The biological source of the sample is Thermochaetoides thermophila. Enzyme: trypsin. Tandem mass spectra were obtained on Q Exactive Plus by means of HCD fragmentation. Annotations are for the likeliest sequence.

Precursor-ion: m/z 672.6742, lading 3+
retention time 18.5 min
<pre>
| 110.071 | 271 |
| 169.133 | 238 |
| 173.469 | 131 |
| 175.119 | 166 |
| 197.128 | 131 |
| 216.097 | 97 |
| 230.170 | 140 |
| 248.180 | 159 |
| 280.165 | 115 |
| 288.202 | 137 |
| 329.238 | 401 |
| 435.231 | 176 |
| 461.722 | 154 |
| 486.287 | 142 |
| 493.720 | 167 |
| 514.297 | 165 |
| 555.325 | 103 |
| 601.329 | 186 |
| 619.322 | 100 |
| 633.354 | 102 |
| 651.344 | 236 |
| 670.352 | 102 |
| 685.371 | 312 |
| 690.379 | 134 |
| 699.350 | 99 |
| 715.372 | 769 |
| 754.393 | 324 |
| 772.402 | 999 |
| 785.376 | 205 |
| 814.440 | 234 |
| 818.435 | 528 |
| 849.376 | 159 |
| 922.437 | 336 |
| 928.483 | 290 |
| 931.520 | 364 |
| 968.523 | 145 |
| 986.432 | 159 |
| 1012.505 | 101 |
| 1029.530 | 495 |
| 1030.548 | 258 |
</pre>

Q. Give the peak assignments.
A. 110.071 (imm. H), 175.119 (y1+), 230.170 (tag ion), 461.722 (y8-CH4SO++), 486.287 (b2+), 493.720 (y8++), 555.325 (y5-CH4SO+), 619.322 (y5+), 633.354 (b3+), 651.344 (prec-CH4SO+++), 670.352 (y6-CH4SO+), 690.379 (b4+), 699.350 (b10++), 785.376 (y7-CH4SO+), 818.435 (b5+), 849.376 (y7+), 922.437 (y8-CH4SO+), 931.520 (b6+), 986.432 (y8+)

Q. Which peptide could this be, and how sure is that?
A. (tmt)-QQFGQLVHDDTPM(ox)VR
Conf.: 99%

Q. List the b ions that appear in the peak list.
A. b2, b3, b4, b5, b6 and b10.

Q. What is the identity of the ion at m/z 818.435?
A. It is b5+ at m/z 818.435: the first 5 residues (QQFGQ), charge 1+.

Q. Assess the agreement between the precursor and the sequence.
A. Expected m/z 672.6772; deviation -4.4 ppm.

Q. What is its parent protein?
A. Phosphatase PP2A regulatory subunit A/Splicing factor 3B subunit 1-like HEAT repeat domain-containing protein (CTHT_0026380, G0S6I9, Chaetomium thermophilum), residues 168 to 182.